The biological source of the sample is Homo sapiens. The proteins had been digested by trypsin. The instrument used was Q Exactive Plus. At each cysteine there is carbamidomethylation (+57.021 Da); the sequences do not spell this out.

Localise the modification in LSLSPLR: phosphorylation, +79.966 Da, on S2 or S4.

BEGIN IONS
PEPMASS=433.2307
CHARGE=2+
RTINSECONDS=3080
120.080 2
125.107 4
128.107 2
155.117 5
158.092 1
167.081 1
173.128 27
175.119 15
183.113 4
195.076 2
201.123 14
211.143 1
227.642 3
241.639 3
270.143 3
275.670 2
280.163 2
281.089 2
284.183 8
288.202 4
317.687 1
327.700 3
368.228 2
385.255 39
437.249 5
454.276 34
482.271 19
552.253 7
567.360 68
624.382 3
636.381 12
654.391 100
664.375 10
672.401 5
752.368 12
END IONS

Checked against b2 at 201.123 and y4 at 552.253: S4 fits, no fit for S2. Position of the modification: S4. Written out: LSLS(ph)PLR.

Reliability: 99%
Interpreted peaks: 654.391 -> y6-H3PO4, 567.360 -> y5-H3PO4, 385.255 -> y3, 454.276 -> y4-H3PO4, 173.128 -> a2, 175.119 -> y1, 201.123 -> b2, 752.368 -> y6, 284.183 -> y5-H3PO4++, 552.253 -> y4, 183.113 -> b2-H2O, 288.202 -> y2, 227.642 -> y4-H3PO4++, 327.700 -> y6-H3PO4++, 368.228 -> y3-NH3, 281.089 -> int LS(ph), 158.092 -> y1-NH3, 211.143 -> int PL